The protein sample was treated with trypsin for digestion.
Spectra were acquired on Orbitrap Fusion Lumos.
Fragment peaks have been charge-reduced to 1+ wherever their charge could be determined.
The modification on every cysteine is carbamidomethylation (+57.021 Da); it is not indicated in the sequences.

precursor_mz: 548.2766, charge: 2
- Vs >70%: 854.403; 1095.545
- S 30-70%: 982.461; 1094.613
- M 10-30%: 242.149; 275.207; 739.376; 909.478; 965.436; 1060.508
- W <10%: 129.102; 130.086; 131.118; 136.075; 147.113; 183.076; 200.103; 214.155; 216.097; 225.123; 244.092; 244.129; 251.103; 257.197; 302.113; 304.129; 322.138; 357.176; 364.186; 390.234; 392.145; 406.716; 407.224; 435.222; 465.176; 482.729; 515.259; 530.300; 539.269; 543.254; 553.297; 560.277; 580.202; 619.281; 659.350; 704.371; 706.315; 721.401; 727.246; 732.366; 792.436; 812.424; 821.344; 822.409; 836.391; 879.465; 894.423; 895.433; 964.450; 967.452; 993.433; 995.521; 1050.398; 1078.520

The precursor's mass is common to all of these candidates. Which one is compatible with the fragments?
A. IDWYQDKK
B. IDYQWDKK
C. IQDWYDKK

Answer C: IQDWYDKK. b and y ions that find a matching peak: 6 for A, 7 for B and 12 for C.

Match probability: 99%
Assigned peaks:
129.10	y1-H2O
130.09	y1-NH3
136.08	immonium Y
147.11	y1
214.16	a2
216.10	int. QD-CO
225.12	b2-NH3
242.15	b2
244.09	int. QD
244.13	int. DK
257.20	y2-H2O
275.21	y2
302.11	int. DW
357.18	b3
390.23	y3
465.18	int. DWY
482.73	y7-H2O^2+
515.26	a4
539.27	precursor-H2O^2+
543.25	b4
553.30	y4
580.20	int. DWYD
706.32	b5
739.38	y5
821.34	b6
836.39	y6-H2O
854.40	y6
964.45	y7-H2O
965.44	y7-NH3
982.46	y7
1095.55	precursor